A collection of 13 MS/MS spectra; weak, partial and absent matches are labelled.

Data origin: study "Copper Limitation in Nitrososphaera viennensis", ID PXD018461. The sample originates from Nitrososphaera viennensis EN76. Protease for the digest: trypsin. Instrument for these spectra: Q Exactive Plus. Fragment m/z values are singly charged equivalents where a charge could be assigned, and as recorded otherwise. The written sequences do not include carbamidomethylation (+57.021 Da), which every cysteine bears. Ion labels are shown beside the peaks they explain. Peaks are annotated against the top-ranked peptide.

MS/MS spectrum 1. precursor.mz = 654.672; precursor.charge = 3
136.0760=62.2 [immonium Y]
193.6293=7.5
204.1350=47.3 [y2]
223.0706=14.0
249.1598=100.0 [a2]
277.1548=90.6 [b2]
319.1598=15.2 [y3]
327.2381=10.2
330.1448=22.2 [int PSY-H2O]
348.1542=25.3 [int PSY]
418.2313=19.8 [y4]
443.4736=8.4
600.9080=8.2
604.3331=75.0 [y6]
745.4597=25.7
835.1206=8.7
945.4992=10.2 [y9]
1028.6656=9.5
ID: IYVPSYFFNNLSVVDGK
How sure: fairly confident
Chemical formula: C94H136N20O26
Theoretical neutral mass: 1960.9935 Da
Share of listed intensity explained: 84%
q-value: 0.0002
Species: Nitrososphaera viennensis
Stretches of unproven order: I1-Y2, V3-F8, N9-L11, S12-V13, G16-K17

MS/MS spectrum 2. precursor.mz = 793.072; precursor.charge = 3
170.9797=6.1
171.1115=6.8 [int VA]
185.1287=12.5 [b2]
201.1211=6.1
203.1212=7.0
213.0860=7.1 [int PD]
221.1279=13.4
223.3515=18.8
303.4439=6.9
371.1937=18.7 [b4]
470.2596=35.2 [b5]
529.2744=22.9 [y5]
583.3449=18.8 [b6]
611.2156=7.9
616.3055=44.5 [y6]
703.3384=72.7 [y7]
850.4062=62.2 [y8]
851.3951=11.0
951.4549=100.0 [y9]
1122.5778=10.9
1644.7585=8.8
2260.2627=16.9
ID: ALADVISGFAPDVAVTFSSPEGAR
How sure: fairly confident
Chemical formula: C106H165N27O35
Theoretical neutral mass: 2376.1961 Da
Share of listed intensity explained: 78%
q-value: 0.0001
Species: Nitrososphaera viennensis
Stretches of unproven order: A1-L2, A3-D4, S7-V15, P20-R24

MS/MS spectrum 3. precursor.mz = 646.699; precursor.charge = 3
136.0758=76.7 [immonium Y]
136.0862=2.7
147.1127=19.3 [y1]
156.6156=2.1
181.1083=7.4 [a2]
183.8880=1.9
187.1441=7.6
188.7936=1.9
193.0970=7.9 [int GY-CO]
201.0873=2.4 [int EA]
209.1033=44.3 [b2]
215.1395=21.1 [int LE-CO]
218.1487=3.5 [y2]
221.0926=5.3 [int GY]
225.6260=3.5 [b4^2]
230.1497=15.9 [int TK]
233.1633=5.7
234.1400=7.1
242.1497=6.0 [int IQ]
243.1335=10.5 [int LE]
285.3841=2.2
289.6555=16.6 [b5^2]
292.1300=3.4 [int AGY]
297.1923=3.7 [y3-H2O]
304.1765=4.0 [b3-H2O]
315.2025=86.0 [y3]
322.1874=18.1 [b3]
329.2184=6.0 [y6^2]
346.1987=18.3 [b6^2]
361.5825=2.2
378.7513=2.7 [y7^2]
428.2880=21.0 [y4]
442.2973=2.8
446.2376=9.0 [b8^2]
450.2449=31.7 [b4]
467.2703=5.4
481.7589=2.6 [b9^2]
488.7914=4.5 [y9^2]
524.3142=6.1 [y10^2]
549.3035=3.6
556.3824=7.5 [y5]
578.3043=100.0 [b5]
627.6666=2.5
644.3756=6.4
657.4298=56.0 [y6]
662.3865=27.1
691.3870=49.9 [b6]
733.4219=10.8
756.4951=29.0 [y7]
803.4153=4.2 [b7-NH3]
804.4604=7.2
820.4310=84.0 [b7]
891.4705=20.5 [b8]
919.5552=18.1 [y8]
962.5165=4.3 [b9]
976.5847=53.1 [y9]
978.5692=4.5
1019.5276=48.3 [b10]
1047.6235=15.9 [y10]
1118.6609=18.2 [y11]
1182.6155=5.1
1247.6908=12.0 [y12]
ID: HAIQQLEAAGYVTKLPAK
How sure: confident
Chemical formula: C88H144N24O25
Theoretical neutral mass: 1937.0734 Da
Share of listed intensity explained: 90%
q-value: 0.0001
Species: Nitrososphaera viennensis
Stretches of unproven order: H1-A2

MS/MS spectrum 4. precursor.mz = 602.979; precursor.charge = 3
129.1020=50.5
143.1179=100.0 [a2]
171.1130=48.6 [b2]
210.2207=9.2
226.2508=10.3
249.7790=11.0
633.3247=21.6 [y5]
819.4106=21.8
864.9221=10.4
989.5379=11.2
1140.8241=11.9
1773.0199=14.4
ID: AVFDKEELGGKETVER
How sure: tentative

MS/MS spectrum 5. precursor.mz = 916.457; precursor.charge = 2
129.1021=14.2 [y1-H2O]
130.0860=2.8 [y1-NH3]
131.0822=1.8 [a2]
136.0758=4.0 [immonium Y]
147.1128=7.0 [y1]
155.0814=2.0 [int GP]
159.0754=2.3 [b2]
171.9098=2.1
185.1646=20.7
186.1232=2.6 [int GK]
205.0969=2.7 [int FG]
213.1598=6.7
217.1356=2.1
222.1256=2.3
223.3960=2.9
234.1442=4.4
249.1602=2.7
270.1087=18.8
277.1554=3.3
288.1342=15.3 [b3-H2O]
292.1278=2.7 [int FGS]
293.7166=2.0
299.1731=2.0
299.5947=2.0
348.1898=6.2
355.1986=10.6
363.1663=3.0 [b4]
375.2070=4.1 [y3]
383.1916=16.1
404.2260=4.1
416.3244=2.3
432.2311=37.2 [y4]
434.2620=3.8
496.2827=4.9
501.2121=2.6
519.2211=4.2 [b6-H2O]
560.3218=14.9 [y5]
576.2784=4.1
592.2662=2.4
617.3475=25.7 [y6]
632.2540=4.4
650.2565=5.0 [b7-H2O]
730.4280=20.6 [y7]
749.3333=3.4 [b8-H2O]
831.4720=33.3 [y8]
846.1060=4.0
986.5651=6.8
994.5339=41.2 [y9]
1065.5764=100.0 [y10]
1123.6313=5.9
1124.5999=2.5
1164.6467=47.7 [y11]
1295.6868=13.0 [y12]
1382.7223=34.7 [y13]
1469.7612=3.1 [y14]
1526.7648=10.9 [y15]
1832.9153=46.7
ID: GTFGSSMVAYTLGKGPMK
How sure: confident
Chemical formula: C81H130N20O24S2
Theoretical neutral mass: 1830.9008 Da
Share of listed intensity explained: 70%
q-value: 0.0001
Species: Nitrososphaera viennensis
Stretches of unproven order: G1-T2, P16-M17

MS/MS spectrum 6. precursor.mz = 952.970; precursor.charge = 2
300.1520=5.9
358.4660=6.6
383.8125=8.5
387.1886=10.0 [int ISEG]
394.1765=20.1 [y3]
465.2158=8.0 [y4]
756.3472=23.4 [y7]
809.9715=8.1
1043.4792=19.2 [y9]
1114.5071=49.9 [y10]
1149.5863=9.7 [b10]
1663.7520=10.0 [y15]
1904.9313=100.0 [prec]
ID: KISEGLYATWGPHACSK
How sure: fairly confident
Chemical formula: C85H129N23O25S
Theoretical neutral mass: 1903.9251 Da
Share of listed intensity explained: 90%
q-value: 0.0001
Species: Nitrososphaera viennensis
Stretches of unproven order: K1-I2, S3-Y7, T9-W10, G11-H13, C15-K17

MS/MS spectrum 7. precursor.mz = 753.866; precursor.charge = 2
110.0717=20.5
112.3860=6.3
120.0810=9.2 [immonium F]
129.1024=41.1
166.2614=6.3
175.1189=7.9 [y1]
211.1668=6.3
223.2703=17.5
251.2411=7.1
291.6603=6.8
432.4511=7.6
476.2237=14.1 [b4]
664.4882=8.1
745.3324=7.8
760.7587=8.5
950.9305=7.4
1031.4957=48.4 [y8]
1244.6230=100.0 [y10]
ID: FDGRPVNWSSWR
How sure: fairly confident
Chemical formula: C69H95N21O18
Theoretical neutral mass: 1505.7164 Da
Share of listed intensity explained: 54%
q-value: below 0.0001
Species: Nitrososphaera viennensis
Stretches of unproven order: F1-D2, G3-R4, P5-W11

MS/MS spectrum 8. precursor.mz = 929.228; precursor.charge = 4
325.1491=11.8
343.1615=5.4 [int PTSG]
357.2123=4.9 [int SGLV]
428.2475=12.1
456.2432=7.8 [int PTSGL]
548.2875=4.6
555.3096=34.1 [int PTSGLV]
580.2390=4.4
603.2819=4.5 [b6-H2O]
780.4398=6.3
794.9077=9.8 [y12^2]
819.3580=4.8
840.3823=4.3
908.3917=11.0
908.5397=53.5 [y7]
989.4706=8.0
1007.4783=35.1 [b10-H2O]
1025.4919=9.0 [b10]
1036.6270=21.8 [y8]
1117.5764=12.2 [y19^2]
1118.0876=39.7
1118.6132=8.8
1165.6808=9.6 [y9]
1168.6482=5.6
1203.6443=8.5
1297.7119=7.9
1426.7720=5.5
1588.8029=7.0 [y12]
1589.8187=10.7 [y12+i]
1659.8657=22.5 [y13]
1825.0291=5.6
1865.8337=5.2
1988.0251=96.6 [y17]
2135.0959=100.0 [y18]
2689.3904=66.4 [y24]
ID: VASFDTFASVPTSGLVFGSALAYEMEKPFVYVRK
How sure: fairly confident
Chemical formula: C174H261N39O49S
Theoretical neutral mass: 3712.8851 Da
Share of listed intensity explained: 77%
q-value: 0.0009
Species: Nitrososphaera viennensis
Stretches of unproven order: V1-V10, P11-L15, G18-L21, Y23-M25, P28-K34

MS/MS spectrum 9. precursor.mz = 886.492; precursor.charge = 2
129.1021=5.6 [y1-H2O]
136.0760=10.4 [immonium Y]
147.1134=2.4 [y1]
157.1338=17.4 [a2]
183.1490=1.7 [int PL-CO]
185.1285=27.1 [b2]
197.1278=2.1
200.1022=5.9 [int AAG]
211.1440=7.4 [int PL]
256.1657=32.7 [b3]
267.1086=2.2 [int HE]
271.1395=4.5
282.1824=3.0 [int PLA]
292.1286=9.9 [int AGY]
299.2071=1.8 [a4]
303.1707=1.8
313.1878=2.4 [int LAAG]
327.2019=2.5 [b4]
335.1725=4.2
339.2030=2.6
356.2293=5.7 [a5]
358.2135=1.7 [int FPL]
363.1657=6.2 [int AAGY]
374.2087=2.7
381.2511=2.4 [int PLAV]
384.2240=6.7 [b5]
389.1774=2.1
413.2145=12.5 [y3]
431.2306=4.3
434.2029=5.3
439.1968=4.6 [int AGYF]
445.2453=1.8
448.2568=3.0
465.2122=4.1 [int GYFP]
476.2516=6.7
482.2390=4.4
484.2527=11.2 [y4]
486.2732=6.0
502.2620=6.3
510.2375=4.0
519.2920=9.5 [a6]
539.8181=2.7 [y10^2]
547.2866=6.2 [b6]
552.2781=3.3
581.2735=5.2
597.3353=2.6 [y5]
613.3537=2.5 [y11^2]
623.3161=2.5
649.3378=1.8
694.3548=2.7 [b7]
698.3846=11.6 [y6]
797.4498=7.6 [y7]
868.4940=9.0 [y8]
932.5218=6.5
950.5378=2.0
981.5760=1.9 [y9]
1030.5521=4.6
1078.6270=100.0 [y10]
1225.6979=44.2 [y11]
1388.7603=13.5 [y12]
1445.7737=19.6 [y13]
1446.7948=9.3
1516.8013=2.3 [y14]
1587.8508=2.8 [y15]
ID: ALAAGYFPLAVTLAHEK
How sure: confident
Chemical formula: C84H130N20O22
Theoretical neutral mass: 1770.9669 Da
Share of listed intensity explained: 81%
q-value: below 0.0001
Species: Nitrososphaera viennensis
Stretches of unproven order: A1-L2, H15-E16

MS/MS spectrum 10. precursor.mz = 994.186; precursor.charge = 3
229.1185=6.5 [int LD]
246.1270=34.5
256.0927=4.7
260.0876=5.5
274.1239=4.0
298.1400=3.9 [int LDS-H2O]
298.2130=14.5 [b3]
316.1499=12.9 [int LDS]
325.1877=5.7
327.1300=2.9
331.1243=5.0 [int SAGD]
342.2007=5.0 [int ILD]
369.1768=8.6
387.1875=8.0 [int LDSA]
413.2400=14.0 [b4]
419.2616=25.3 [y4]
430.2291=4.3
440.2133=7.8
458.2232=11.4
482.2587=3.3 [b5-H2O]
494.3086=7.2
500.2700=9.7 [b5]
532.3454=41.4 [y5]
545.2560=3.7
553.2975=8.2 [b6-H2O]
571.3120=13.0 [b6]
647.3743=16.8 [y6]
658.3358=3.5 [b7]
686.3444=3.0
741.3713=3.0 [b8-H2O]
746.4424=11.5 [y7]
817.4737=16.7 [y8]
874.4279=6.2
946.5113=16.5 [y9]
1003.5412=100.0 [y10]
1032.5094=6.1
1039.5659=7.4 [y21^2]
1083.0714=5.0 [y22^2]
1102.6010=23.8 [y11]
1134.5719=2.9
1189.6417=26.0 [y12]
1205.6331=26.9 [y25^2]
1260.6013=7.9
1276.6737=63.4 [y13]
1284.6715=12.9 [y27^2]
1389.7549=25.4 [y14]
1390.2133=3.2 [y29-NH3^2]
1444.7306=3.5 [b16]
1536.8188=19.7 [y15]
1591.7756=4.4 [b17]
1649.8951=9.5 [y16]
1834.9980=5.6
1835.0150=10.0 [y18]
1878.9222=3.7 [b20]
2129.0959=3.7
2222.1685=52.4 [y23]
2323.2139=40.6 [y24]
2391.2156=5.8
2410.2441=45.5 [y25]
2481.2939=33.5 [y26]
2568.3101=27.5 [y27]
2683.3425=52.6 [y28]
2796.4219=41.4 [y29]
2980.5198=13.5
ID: AILDSASTGSAGDGKIFISSVGEAVDIGSKK
How sure: confident
Chemical formula: C128H214N34O47
Theoretical neutral mass: 2979.5401 Da
Share of listed intensity explained: 85%
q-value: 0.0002
Species: Nitrososphaera viennensis
Stretches of unproven order: A1-I2, A11-D13, G14-K15, G28-K31

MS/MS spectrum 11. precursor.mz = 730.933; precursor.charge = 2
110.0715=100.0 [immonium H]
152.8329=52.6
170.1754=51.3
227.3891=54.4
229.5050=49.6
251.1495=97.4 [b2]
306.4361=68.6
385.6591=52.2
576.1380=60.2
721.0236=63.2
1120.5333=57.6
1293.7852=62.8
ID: HLGLVPAQELQKK
How sure: tentative

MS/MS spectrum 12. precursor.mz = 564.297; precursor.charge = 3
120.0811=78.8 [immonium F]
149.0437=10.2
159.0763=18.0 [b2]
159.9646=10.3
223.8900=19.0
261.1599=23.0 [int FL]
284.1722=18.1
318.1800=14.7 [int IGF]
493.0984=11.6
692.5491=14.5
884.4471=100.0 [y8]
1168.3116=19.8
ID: TGIGFLFAPGFHPAMK
How sure: tentative

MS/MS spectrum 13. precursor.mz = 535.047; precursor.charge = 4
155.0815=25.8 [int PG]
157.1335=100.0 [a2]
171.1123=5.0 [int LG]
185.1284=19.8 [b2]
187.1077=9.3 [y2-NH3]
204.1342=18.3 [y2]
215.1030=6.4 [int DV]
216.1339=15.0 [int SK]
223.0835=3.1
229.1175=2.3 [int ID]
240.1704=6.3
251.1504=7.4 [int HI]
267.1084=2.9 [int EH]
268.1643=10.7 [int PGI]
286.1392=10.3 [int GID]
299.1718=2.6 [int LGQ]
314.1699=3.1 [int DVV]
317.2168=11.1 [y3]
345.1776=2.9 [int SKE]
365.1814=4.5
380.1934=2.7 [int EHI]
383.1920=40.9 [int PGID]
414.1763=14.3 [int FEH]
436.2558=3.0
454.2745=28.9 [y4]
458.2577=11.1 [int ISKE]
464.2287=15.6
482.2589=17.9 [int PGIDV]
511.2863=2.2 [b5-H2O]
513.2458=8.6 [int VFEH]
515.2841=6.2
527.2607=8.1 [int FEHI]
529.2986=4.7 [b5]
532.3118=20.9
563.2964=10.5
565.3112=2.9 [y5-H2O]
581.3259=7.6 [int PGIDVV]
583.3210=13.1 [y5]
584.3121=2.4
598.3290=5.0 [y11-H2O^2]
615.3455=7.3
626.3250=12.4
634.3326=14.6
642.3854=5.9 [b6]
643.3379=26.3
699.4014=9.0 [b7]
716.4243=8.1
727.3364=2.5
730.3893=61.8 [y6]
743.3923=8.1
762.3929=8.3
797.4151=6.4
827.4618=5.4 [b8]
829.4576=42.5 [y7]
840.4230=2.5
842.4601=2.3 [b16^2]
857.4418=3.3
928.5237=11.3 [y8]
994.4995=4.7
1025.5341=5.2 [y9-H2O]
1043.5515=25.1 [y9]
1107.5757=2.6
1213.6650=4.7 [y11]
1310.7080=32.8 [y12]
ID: AISKELGQPGIDVVFEHIGK
How sure: confident
Chemical formula: C97H157N25O29
Theoretical neutral mass: 2136.1579 Da
Share of listed intensity explained: 78%
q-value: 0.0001
Species: Nitrososphaera viennensis
Stretches of unproven order: A1-I2, S3-E5, G10-I11, G19-K20